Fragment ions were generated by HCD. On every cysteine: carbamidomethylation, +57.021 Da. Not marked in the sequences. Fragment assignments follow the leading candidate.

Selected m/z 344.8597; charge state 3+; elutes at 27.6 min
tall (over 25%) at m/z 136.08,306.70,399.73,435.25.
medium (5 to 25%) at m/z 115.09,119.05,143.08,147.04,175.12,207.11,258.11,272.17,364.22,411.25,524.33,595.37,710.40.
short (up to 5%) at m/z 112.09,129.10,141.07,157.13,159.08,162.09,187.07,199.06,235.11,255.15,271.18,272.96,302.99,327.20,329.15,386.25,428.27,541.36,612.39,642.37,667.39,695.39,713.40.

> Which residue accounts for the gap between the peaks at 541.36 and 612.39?
The interval measures 71.03 and matches alanine (A), residue mass 71.04.

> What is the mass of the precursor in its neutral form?
1031.557 Da [(m/z − 1.00728) × 3].

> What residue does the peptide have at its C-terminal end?
Arginine (R).

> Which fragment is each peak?
y(1) (175.12), y(2) (272.17), y(3) (428.27), y(4) (541.36), y(4)^2+ (271.18), y(5) (612.39), y(5)^2+ (306.70), y(6)^2+ (364.22), y(7)^2+ (399.73), y(8)^2+ (435.25), b(2) (235.11), y(2)-NH3 (255.15), y(3)-NH3 (411.25), y(4)-NH3 (524.33), y(5)-NH3 (595.37), y(6)-NH3 (710.40), a(2) (207.11), internal AA-CO (115.09), internal AA (143.08), internal AD-CO (159.08), internal AD (187.07), internal AAD (258.11), internal AADA (329.15), Imm-R-NH3 (112.09), Imm-Y (136.08)

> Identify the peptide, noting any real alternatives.
YAADAIRPR
Estimated confidence: very high, 99%

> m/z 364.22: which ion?
The identity of the m/z 364.22 peak is y(6)^2+: the last 6 residues (DAIRPR), charge 2+.

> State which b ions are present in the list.
b2.